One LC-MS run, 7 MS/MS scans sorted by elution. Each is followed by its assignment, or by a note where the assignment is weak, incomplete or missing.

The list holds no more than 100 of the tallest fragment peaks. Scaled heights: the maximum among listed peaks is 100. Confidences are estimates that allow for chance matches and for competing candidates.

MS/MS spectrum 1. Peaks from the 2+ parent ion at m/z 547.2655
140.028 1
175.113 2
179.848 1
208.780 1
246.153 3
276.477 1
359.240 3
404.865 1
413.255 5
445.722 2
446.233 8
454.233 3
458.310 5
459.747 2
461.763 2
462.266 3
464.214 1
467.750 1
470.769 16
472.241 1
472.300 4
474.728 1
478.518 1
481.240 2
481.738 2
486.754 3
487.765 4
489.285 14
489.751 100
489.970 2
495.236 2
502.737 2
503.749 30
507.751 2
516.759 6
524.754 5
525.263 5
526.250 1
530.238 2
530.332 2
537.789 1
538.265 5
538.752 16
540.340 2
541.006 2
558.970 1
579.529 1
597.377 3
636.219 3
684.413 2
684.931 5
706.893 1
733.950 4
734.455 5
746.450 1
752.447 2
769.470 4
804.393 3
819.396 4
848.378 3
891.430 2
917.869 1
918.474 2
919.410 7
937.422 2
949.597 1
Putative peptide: no peptide assigned

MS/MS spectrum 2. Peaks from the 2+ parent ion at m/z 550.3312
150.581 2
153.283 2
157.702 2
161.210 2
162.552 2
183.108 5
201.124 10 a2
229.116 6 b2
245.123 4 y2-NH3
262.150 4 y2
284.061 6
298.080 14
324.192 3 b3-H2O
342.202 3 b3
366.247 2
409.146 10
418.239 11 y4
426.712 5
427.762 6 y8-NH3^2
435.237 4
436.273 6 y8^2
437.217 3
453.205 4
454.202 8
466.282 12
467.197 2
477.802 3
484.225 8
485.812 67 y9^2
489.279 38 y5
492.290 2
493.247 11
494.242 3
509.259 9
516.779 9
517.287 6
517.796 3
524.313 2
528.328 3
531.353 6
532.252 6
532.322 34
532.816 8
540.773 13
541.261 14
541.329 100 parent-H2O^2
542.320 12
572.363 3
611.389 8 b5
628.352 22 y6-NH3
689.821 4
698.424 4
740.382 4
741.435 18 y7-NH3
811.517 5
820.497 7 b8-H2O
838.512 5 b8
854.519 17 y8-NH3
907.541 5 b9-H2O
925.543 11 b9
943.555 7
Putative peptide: EVLLRAGVSR (confident, 98%)

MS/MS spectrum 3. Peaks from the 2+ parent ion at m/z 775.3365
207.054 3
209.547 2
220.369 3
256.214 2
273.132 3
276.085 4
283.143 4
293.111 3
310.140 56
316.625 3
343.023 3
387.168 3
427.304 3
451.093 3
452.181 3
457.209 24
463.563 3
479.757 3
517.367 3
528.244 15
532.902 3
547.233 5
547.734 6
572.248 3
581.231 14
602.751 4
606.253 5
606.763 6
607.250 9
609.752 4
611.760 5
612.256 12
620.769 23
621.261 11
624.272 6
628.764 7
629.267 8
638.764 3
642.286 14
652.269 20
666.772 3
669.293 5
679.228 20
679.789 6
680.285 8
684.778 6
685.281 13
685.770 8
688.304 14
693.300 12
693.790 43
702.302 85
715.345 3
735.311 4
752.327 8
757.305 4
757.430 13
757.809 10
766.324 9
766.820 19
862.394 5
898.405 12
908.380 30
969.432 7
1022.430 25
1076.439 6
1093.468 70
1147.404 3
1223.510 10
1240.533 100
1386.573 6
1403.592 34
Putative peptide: none found

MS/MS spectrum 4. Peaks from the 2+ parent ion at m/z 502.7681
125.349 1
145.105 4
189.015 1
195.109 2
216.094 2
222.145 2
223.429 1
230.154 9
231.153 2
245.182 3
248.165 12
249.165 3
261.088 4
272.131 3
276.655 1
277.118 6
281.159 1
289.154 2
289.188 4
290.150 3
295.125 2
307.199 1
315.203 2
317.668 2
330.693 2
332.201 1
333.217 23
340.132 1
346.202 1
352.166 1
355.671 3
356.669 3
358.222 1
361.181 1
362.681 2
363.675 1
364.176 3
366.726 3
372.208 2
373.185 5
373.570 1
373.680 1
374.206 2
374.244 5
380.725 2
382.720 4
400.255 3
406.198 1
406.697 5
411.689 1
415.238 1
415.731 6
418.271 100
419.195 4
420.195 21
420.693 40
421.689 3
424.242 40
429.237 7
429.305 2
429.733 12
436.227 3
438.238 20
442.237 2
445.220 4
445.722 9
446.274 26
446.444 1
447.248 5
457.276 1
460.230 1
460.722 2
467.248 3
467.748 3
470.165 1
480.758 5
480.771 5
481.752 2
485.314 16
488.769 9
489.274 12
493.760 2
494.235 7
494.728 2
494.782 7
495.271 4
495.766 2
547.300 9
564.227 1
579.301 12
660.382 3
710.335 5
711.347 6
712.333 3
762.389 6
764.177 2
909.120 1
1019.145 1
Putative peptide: no confident match

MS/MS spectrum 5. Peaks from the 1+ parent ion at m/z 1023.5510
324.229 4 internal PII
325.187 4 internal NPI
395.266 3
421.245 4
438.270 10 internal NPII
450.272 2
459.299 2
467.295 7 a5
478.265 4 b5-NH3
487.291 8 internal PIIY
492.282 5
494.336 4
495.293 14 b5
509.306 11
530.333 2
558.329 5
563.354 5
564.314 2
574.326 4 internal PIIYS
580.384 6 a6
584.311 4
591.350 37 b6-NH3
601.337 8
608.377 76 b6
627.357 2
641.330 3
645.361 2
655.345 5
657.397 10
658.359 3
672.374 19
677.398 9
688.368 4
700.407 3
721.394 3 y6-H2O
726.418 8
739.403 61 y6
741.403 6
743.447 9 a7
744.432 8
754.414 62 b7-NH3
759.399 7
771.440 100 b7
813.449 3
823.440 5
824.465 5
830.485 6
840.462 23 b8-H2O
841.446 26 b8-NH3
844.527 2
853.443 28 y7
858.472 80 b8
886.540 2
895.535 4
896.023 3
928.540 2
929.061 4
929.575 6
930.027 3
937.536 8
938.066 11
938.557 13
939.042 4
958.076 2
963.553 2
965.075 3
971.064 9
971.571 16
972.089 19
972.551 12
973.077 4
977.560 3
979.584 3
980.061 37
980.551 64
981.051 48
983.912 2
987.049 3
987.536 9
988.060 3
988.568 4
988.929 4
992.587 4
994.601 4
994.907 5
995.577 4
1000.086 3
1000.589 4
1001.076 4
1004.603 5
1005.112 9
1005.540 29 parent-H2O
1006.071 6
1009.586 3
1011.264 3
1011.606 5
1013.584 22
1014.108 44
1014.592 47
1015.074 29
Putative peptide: AVNPIIYSF (probable, 95%)
From protein: Sphingosine 1-phosphate receptor 4 (S1PR4, O95977)

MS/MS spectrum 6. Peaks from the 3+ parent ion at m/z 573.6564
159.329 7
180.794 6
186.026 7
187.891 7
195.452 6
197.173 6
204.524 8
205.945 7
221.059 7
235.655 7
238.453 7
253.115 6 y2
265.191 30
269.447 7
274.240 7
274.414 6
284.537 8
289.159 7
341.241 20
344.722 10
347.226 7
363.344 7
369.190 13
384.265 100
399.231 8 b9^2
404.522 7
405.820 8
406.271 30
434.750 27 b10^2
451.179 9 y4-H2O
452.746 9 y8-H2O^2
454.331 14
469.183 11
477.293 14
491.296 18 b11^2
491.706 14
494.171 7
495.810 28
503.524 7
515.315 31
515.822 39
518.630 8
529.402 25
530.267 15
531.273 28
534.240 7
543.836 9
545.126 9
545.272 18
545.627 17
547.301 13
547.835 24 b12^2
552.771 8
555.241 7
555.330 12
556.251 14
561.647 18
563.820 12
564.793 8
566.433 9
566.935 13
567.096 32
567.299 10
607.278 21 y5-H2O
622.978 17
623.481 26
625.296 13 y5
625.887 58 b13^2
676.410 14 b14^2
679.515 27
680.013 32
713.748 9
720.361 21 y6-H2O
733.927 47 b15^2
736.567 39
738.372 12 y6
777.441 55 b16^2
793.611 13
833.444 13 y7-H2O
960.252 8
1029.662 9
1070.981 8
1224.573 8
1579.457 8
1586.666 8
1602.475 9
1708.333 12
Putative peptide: AGRLAGLSAALLRTDSF (confident, 98%)
From protein: Succinate-semialdehyde dehydrogenase, mitochondrial (ALDH5A1, P51649)

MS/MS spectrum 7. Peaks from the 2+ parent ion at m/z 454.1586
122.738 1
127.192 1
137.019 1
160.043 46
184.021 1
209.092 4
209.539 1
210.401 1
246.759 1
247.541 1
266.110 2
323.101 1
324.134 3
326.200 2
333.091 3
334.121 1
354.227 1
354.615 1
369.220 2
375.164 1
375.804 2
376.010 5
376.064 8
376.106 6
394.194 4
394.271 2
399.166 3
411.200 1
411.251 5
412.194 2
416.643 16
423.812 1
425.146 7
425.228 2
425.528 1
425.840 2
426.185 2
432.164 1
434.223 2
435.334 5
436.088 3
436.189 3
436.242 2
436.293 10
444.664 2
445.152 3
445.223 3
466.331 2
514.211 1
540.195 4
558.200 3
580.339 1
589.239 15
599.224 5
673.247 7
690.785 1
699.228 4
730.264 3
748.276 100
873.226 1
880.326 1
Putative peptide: none found

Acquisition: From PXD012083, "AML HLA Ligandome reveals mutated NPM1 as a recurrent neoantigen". The material is from Homo sapiens. The spectra come from peptides that were not subjected to protease digestion. The experiment used CID for fragmentation.